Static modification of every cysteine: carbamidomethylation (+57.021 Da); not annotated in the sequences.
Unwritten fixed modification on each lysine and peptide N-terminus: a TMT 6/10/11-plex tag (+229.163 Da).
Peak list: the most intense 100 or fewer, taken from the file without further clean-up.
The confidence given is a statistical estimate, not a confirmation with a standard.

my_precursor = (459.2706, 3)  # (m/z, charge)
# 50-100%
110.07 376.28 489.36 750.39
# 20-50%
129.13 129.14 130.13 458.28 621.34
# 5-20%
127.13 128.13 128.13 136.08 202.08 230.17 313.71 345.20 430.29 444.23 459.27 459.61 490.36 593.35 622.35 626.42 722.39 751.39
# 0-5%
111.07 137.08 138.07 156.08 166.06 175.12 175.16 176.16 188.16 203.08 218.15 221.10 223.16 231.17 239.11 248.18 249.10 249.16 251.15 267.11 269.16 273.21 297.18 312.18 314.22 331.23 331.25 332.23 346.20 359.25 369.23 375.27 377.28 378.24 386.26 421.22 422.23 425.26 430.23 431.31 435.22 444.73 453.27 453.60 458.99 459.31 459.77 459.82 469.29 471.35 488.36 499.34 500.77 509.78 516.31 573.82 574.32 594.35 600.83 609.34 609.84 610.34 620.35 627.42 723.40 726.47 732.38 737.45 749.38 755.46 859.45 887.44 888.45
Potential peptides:
#1 DLYEHLK: tentative, 50%
#2 DYIEHIK: tentative, 45%
Another sequence also explains some of the peaks.
Observed mass: 1374.790 Da
Assigned peaks under the best match: immonium H at 110.07 | y2 at 489.36 | b4 at 750.39 | y1 at 376.28 | reporter ion at 129.13 | b3 at 621.34 | reporter ion at 129.14 | reporter ion at 130.13 | immonium Y at 136.08 | y3++ at 313.71 | b1 at 345.20 | tag ion at 230.17 | b5++ at 444.23 | a4 at 722.39 | prec+++ at 459.27 | b4 M+1 at 751.39 | y3 at 626.42 | reporter ion at 128.13 | reporter ion at 127.13 | reporter ion at 128.13 | a3 at 593.35 | y2 M+1 at 490.36 | a2 at 430.29 | b3 M+1 at 622.35 | prec+++ M+1 at 459.61 | y1 M+1 at 377.28 | HL-CO internal at 223.16 | b5++ M+1 at 444.73 | b5 at 887.44 | EH internal at 267.11 | HL internal at 251.15 | y4 at 755.46 | immonium H M+1 at 111.07 | EH-H2O internal at 249.10 | a4 M+1 at 723.40 | b5-H2O++ at 435.22 | prec-H2O+++ at 453.27 | y3++ M+1 at 314.22 | y3 M+1 at 627.42 | a5 at 859.45 | a3 M+1 at 594.35 | y4-H2O++ at 369.23 | y1-NH3 at 359.25 | b1 M+1 at 346.20 | y4-H2O at 737.45 | immonium Y M+1 at 137.08 | b5 M+1 at 888.45 | EH-CO internal at 239.11 | b4-H2O at 732.38 | prec-H2O+++ M+1 at 453.60 | tag ion M+1 at 231.17 | y6++ at 516.31 | y2-H2O at 471.35 | b6++ at 500.77 | y4++ at 378.24

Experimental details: organism=Chryseobacterium sp. P567. Sample conditions: strain: WX1; material: cells; time: 24 h; medium: doxycycline degradation medium. The proteins had been digested by trypsin. Spectra were acquired by HCD fragmentation; the instrument was Orbitrap Exploris 480.